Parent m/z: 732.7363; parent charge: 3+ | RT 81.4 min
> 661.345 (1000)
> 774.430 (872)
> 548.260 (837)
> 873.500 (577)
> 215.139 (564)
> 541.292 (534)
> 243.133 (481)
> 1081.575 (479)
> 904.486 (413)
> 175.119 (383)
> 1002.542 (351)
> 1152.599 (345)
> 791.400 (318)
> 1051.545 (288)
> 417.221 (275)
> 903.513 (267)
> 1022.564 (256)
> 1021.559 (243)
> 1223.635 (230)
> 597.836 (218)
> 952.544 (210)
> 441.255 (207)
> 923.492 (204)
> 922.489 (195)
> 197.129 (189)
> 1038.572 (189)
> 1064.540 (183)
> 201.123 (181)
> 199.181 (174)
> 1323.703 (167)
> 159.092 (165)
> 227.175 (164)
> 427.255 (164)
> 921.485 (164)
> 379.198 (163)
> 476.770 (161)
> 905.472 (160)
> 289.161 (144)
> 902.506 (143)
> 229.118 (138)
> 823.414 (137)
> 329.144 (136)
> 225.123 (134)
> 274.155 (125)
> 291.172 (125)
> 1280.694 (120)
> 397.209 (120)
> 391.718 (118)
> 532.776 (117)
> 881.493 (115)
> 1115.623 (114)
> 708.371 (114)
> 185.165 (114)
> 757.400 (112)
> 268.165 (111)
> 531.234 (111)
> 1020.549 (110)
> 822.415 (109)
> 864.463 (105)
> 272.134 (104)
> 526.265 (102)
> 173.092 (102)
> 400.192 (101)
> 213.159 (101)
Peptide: K[Carbamyl]FLVHNVAELEVLLMQNR (confidence 50%) or [Carbamyl]-KFLVHNVAELEVLLMQNR (confidence 35%)
Source protein: 60S ribosomal protein L32 (DPMN_000925, A0A9D4MJ77); Position in protein: 76-93; Measured neutral mass: 2195.187 Da
Labelled peaks (top candidate):
175.12: y(1)
185.17: int LV-CO
199.18: int LL-CO
201.12: int EV-CO
213.16: int LV
215.14: int EL-CO
225.12: int EL-H2O
227.18: int LL
229.12: int EV
243.13: int EL
272.13: y(2)-NH3
289.16: y(2)
391.72: b(6)++
400.19: y(3)-NH3
417.22: y(3)
441.26: b(7)++
476.77: b(8)++
531.23: y(4)-NH3
532.78: b(9)-NH3++
541.29: b(9)++
548.26: y(4)
597.84: b(10)++
661.35: y(5)
757.40: y(6)-NH3
774.43: y(6)
864.46: b(7)-NH3
873.50: y(7)
881.49: b(7)
952.54: b(8)
1002.54: y(8)
1064.54: b(9)-NH3
1081.58: b(9)
1115.62: y(9)
1323.70: b(11)

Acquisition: Source organism: Dreissena polymorpha. Digestion: trypsin. Instrument for these spectra: Q Exactive.